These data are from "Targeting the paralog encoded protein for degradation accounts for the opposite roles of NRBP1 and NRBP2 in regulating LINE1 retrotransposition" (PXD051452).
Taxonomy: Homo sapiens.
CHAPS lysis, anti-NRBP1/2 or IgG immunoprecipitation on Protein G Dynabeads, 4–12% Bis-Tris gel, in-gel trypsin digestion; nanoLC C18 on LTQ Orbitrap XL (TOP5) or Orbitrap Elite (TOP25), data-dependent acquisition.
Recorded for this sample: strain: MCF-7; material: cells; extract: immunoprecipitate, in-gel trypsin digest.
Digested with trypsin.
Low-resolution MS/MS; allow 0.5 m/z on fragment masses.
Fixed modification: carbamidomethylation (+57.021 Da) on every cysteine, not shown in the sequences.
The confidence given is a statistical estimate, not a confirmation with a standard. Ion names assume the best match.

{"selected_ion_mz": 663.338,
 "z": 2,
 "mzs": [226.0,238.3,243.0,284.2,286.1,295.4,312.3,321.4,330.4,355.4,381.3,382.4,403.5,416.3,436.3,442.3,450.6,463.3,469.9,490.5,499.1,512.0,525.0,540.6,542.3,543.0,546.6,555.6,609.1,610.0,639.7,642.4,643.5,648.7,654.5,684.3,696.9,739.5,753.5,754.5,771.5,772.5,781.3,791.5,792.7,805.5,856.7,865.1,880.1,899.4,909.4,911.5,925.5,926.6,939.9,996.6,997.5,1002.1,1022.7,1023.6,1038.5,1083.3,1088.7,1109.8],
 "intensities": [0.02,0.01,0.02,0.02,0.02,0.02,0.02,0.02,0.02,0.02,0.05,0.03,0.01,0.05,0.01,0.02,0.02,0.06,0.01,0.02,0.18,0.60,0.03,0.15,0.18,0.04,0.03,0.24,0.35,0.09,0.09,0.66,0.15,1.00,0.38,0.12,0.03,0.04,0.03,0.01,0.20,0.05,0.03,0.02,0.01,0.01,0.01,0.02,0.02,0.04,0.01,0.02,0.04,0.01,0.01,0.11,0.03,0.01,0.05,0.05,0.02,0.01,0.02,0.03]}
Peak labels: 416.3 is y3 +QLR | 642.4 is y5 +PE | 771.5 is y6 +E | 899.4 is y7 +K | 996.6 is y8 +P | 499.1 is y8(2+) | 542.3 is y9(2+) +S | 684.3 is b6 | 781.3 is b7 +P | 1038.5 is b9 +EQ | 654.5 is precursor-H2O(2+) | 643.5 is y5 M+1 | 772.5 is y6 M+1 | 997.5 is y8 M+1
Best candidate: (+26.02)-SESPKEPEQLR (fairly confident, 85%) / anything else (doubtful, 15%)
Monoisotopic mass: 1324.6623 Da
Intensity explained: 39%
Cleavages seen: 8 of 10
Precursor neutral mass: 1324.661 Da
Order not shown by the fragments: S1-E2, L10-R11